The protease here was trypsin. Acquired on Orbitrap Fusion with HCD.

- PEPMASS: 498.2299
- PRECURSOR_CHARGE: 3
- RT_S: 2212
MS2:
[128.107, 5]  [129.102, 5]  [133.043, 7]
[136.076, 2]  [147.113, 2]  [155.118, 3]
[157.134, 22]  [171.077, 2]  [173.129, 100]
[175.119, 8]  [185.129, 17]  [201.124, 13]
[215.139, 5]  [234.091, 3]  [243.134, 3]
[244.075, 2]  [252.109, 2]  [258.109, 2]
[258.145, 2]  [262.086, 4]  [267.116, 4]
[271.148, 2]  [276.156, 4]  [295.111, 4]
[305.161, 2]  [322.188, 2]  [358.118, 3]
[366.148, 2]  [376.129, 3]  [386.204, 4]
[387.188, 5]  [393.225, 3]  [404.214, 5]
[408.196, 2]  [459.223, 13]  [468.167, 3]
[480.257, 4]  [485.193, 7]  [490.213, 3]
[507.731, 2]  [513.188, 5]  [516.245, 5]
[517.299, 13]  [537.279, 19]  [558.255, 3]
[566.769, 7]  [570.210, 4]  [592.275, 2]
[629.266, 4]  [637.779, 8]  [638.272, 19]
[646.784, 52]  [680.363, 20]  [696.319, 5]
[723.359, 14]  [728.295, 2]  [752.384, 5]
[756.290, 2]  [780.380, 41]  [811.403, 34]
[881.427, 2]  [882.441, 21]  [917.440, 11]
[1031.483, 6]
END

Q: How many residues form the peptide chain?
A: A total of 13 residues.

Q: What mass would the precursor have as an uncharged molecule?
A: Multiplying (m/z − 1.00728) by 3 gives a neutral mass of 1491.668 Da.

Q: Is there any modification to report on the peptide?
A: Yes, it has carbamidomethylation on C3.

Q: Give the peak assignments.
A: 175.119 -> y1, 322.188 -> y2, 393.225 -> y3, 480.257 -> y4, 537.279 -> y5, 723.359 -> y6, 780.380 -> y7, 917.440 -> y8, 459.223 -> y8²⁺, 1031.483 -> y9, 516.245 -> y9²⁺, 566.769 -> y10²⁺, 646.784 -> y11²⁺, 696.319 -> y12²⁺, 201.124 -> b2, 305.161 -> y2-NH3, 507.731 -> y9-NH3²⁺, 558.255 -> y10-NH3²⁺, 637.779 -> y11-H2O²⁺, 638.272 -> y11-NH3²⁺, 173.129 -> a2, 234.091 -> int(C(cam)T-CO), 244.075 -> int(C(cam)T-H2O), 252.109 -> int(NH), 262.086 -> int(C(cam)T), 358.118 -> int(C(cam)TN-H2O), 376.129 -> int(C(cam)TN), 513.188 -> int(C(cam)TNH), 133.043 -> Imm-C(cam)

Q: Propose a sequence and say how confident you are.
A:
1. TVC(cam)TNHGWGSAFR, probability 0.99

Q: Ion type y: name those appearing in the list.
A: y1, y2, y3, y4, y5, y6, y7, y8, y9, y10, y11 and y12.

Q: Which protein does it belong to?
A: Aldehyde oxidoreductase (SMUL_2101, A0AA86AMD8, Sulfurospirillum multivorans), residues 520 to 532.